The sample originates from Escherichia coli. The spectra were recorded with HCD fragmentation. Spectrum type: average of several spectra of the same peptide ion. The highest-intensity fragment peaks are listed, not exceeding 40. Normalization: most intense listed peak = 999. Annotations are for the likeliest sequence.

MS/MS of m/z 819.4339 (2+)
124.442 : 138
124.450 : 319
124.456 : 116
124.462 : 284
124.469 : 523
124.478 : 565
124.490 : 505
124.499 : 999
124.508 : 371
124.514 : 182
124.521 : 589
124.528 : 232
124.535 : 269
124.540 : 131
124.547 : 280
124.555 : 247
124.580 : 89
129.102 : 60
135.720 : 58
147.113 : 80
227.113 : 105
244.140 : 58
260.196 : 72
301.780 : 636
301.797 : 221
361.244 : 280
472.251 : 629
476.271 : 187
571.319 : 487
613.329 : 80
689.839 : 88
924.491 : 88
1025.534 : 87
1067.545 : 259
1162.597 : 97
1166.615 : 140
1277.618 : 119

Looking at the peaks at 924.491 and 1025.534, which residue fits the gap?
It works out to 101.043, which fits threonine (T) (residue mass 101.048).

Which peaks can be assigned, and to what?
mz,ion
147.113,y1
260.196,y2
361.244,y3
476.271,y4
613.329,y5
1067.545,y9
1166.615,y10
244.140,b2
472.251,b4
571.319,b5
924.491,b8
1025.534,b9
1162.597,b10
1277.618,b11
689.839,b12++
129.102,y1-H2O
227.113,b2-NH3

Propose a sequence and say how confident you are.
SRIDVPQQTHDTLK
Confidence: almost certain, 99%

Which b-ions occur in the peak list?
b2, b4, b5, b8, b9, b10, b11 and b12.

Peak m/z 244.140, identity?
The peak at m/z 244.140 comes from b2, that is, the first 2 residues (SR), charge 1+.

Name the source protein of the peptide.
5-amino-6-(5-phospho-D-ribitylamino)uracil phosphatase YigB (yigB, P0ADP0), residues 110 to 123.

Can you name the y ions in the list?
y1, y2, y3, y4, y5, y9 and y10.